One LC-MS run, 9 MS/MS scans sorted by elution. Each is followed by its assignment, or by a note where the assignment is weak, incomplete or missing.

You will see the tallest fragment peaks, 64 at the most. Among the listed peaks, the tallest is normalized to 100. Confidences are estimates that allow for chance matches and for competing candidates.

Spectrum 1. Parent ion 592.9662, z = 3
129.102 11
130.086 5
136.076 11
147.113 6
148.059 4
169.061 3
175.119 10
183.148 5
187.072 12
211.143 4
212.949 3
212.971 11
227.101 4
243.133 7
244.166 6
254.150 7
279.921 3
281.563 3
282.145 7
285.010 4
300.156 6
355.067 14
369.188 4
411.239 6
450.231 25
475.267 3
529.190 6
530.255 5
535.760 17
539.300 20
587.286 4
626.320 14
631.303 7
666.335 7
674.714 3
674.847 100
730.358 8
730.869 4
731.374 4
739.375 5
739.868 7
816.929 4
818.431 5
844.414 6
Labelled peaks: 175.12 (y1), 411.24 (y7^2), 475.27 (y8^2), 539.30 (y10^2), 626.32 (y11^2), 674.85 (y12^2), 739.38 (y13^2), 187.07 (b2), 300.16 (b3), 666.34 (y12-17^2), 730.36 (y13-18^2), 730.87 (y13-17^2), 169.06 (b2-18), 282.15 (b3-18), 587.29 (parent-17^3), 227.10 (internal-EP), 243.13 (internal-LE), 731.37 (y13-17^2+i)
Possible peptides: {"EGLEPC[+71.0371]GAQPQAPRPR": 0.99}
Chemical formula: C74H121N25O24S
Protein match: Acetylserotonin O-methyltransferase like (LOC132344461, A0ABI0NWZ4)
Residues: 253-268

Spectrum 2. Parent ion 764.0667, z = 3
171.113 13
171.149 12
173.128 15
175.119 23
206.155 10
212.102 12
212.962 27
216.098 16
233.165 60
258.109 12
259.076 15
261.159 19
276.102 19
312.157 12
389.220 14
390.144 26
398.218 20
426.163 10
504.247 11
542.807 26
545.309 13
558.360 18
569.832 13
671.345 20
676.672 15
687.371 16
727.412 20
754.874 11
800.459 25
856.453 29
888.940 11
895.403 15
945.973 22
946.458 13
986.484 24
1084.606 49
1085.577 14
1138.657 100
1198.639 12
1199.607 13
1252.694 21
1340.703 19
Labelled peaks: 558.36 (y5), 1084.61 (y10), 542.81 (y10^2), 1198.64 (y11), 1340.70 (y13), 261.16 (b2), 389.22 (b3), 233.17 (a2)
Possible peptides: {"FIQENAFVAANPNDSLPSVKK as its M+1 isotope": 0.85}
Chemical formula: C103H161N27O32
Protein match: Uridine 5'-monophosphate synthase (UMPS, P31754)
Residues: 200-220

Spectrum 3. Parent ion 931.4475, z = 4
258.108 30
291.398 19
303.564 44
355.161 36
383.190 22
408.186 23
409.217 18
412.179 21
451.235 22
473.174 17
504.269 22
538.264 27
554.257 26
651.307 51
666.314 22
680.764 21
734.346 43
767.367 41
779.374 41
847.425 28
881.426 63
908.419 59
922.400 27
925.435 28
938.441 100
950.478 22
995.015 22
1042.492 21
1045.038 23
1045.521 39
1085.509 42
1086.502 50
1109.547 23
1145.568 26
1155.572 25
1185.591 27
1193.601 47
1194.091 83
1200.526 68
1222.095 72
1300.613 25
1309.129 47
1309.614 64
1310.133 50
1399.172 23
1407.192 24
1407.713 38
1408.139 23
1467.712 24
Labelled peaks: 409.22 (y3), 538.26 (y4), 666.31 (y5), 767.37 (y6), 881.43 (y7), 938.44 (y8), 1085.51 (y9), 1200.53 (y10), 1467.71 (y13), 734.35 (y13^2), 1045.04 (y19^2), 1109.55 (y20^2), 1193.60 (y22^2), 1222.10 (y23^2), 1309.13 (y24^2), 1407.19 (y26^2), 258.11 (b2), 355.16 (b3), 554.26 (b6), 651.31 (b7), 779.37 (b9), 908.42 (b10), 950.48 (y17-17^2), 1300.61 (y24-17^2), 408.19 (b4-18), 1086.50 (b12-18), 1309.61 (b27-18^2), 1310.13 (b27-17^2)
Possible peptides: {"EQPAAGPGAEPVC[+71.0371]GPAETARPPVPAVDFGNTQEAYR as its M+2 isotope": 0.99}
Chemical formula: C161H246N46O54S
Protein match: Proline dehydrogenase 1, mitochondrial (PRODH, Q148G5)
Residues: 28-63

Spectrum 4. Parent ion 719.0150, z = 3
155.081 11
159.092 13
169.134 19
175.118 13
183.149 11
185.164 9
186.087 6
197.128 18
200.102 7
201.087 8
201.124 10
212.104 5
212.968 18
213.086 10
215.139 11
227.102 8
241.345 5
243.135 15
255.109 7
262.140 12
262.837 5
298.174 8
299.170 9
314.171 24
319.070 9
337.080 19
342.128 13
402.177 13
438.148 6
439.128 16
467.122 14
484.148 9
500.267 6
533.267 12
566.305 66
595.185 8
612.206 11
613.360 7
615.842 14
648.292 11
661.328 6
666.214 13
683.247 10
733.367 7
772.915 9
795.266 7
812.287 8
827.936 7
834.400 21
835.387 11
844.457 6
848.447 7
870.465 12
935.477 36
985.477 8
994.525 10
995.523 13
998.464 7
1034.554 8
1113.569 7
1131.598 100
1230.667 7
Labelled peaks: 262.14 (y2), 533.27 (y4), 935.48 (y8), 1034.55 (y9), 1131.60 (y10), 566.31 (y10^2), 1230.67 (y11), 615.84 (y11^2), 985.48 (y17^2), 186.09 (b2), 337.08 (b3), 484.15 (b4), 612.21 (b5), 683.25 (b6), 812.29 (b7), 827.94 (y15-17^2), 319.07 (b3-18), 467.12 (b4-17), 595.19 (b5-17), 666.21 (b6-17), 795.27 (b7-17), 169.13 (internal-VP-28), 197.13 (internal-VP), 200.10 (internal-QA), 201.09 (internal-AE), 201.12 (internal-VT), 215.14 (internal-EI-28), 243.14 (internal-EI), 298.17 (internal-PVT), 314.17 (internal-AEI)
Possible peptides: {"QGC[+47.9847]FQAEIVPVTTTVRDDK": 0.90}
Chemical formula: C90H147N25O34S
Protein match: Acetyl-CoA acyltransferase 1 (ACAA1, Q3ZC41)
Residues: 216-234

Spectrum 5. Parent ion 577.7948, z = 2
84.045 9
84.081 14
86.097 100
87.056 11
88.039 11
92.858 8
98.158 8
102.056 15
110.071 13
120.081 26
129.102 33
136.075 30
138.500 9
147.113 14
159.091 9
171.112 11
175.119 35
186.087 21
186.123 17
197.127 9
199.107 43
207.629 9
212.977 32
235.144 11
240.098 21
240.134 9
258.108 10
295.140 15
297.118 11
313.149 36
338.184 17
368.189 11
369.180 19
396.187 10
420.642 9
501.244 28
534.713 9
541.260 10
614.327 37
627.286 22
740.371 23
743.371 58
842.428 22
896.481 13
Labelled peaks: 175.12 (y1), 338.18 (y2), 501.24 (y3), 614.33 (y4), 743.37 (y5), 199.11 (b2), 313.15 (b3), 541.26 (b5), 295.14 (b3-18), 171.11 (a2), 186.09 (internal-AN), 84.05 (Imm-E-18), 86.10 (Imm-L/I), 87.06 (Imm-N), 102.06 (Imm-E), 136.08 (Imm-Y)
Possible peptides: {"[+27.9949]-VANVELYYR": 0.90}
Chemical formula: C53H79N13O16
Protein match: Clathrin heavy chain 1 (CLTC, P49951)
Residues: 1398-1406

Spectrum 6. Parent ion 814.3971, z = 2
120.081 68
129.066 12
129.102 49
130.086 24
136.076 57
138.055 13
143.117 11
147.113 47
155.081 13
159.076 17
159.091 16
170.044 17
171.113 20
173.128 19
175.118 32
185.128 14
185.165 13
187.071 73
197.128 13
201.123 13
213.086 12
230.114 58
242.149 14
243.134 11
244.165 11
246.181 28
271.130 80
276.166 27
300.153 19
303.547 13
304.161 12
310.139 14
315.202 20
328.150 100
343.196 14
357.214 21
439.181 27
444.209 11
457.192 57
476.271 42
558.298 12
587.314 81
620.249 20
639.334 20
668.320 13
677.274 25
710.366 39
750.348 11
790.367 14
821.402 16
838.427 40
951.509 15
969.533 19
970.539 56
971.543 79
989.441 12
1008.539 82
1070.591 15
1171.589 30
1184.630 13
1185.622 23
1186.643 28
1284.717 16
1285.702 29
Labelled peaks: 147.11 (y1), 246.18 (y2), 476.27 (y4), 639.33 (y5), 710.37 (y6), 838.43 (y7), 951.51 (y8), 1008.54 (y9), 1171.59 (y10), 271.13 (b2), 328.15 (b3), 457.19 (b4), 620.25 (b5), 677.27 (b6), 790.37 (b7), 989.44 (b9), 129.10 (y1-18), 130.09 (y1-17), 357.21 (y3-18), 821.40 (y7-17), 310.14 (b3-18), 439.18 (b4-18), 243.13 (a2), 300.15 (a3), 143.12 (internal-LG-28), 159.08 (internal-GE-28), 171.11 (internal-LG), 187.07 (internal-GE), 242.15 (internal-LQ), 136.08 (Imm-Y)
Possible peptides: {"[+27.9949]-ELGEYGLQAYTEVK": 0.85}
Chemical formula: C73H110N16O26
Protein match: Aldehyde dehydrogenase, mitochondrial (ALDH2, P20000)
Residues: 496-509

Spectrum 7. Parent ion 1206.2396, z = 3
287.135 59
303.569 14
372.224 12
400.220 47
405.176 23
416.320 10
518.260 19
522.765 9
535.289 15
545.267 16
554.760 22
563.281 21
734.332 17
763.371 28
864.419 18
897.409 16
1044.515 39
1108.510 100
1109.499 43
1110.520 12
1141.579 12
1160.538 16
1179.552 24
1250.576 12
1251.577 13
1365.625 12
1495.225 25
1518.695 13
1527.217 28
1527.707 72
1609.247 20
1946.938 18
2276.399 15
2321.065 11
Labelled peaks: 763.37 (y6), 864.42 (y7), 1108.51 (y9), 554.76 (y9^2), 1179.55 (y10), 1250.58 (y11), 1365.63 (y12), 2321.07 (y21), 1527.71 (y28^2), 1609.25 (y29^2), 287.14 (b3), 400.22 (b4), 563.28 (b5), 1044.52 (y9-64), 1518.70 (y28-18^2), 545.27 (b5-18), 372.22 (a4), 535.29 (a5), 405.18 (internal-FQE), 1251.58 (y11+i)
Possible peptides: {"TGQLYPFSLSSDPHSATFTLTN[+0.9840]AAPM[+15.9949]TPSFQER": 0.80, "TGQLYPFSLSSDPHSATFTLTNAAPM[+15.9949]TPSFQER as its M+1 isotope": 0.10}
Protein match: ENDOD1 protein (ENDOD1, A7YY77)
Residues: 141-173

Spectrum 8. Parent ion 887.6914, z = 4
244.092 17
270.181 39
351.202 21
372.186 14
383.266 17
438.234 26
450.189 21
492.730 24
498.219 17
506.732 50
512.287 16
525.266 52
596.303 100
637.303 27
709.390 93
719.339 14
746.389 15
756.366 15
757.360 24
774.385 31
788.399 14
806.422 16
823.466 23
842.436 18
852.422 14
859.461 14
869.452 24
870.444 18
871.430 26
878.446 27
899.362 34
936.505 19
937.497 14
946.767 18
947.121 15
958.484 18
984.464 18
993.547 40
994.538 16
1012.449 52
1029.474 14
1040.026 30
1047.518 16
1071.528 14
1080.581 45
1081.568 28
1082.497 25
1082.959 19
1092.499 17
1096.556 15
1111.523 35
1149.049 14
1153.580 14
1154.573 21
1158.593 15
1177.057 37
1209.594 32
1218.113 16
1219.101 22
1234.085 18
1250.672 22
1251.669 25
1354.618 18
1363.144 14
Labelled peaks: 351.20 (y3), 438.23 (y4), 525.27 (y5), 596.30 (y6), 709.39 (y7), 936.51 (y9), 993.55 (y10), 1080.58 (y11), 1250.67 (y13), 958.48 (y20^2), 1040.03 (y21^2), 1096.56 (y22^2), 1218.11 (y24^2), 637.30 (b6), 899.36 (b8), 450.19 (b8^2), 1012.45 (b9), 506.73 (b9^2), 1111.52 (b10), 1354.62 (b12), 1177.06 (b22^2), 1209.59 (y24-17^2), 498.22 (b9-17^2), 1047.52 (b10-64), 244.09 (internal-QD), 372.19 (internal-LSGN), 1251.67 (y13+i)
Possible peptides: {"GQHTNVDM[+15.9949]LVQDIYGGAHETLGLSGNLIASSFGK as its M+2 isotope": 0.99}
Chemical formula: C153H241N43O52S
Protein match: 4'-phosphopantetheine phosphatase (PANK4, F1MLD0)
Residues: 245-278

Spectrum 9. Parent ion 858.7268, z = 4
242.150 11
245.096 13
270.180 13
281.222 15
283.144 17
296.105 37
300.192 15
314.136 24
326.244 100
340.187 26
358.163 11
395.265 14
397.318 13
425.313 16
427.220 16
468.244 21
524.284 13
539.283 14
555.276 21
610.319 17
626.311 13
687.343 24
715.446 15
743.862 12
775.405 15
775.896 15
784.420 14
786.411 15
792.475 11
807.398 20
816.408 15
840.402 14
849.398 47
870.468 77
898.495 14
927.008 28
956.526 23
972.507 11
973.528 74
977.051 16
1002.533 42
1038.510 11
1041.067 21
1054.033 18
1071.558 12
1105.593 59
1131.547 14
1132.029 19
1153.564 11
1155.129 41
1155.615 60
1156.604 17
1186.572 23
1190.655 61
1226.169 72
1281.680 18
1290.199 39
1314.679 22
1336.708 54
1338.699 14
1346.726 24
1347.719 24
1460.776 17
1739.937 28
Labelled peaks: 524.28 (y4), 687.34 (y5), 786.41 (y6), 956.53 (y8), 1071.56 (y9), 1186.57 (y10), 1314.68 (y11), 1739.94 (y15), 870.47 (y15^2), 927.01 (y16^2), 1041.07 (y18^2), 1105.59 (y19^2), 1155.13 (y20^2), 1190.66 (y21^2), 1226.17 (y22^2), 1290.20 (y23^2), 1346.73 (y24^2), 973.53 (y26^3), 1002.53 (y27^3), 326.24 (b3), 425.31 (b4), 1281.68 (y23-17^2), 1460.78 (b14-18), 397.32 (a4), 242.15 (internal-LQ), 270.18 (internal-VAV), 300.19 (internal-LVS), 314.14 (internal-SPE), 340.19 (internal-PEL), 358.16 (internal-VEE), 427.22 (internal-SPEL), 468.24 (internal-PELQ), 539.28 (internal-PELQA), 610.32 (internal-PELQAA)
Possible peptides: {"VLLVSPELQAAVEEVLPSLKKDDVAVYYVSR as its M+2 isotope": 0.98}
Chemical formula: C157H257N37O48
Protein match: long-chain-fatty-acid--CoA ligase (SLC27A2, F1MQP2)
Residues: 154-184

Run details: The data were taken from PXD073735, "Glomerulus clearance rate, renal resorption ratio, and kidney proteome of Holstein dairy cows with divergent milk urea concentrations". The sample was sourced from Bos taurus. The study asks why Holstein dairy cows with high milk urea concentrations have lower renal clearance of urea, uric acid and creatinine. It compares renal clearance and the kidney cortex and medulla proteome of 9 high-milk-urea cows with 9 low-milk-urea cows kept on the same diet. Recorded for this sample: strain: German Holstein; material: kidney cortex and medulla; medium: total mixed ration, 15% crude protein. The digest was prepared with trypsin. Instrument used: Q Exactive HF.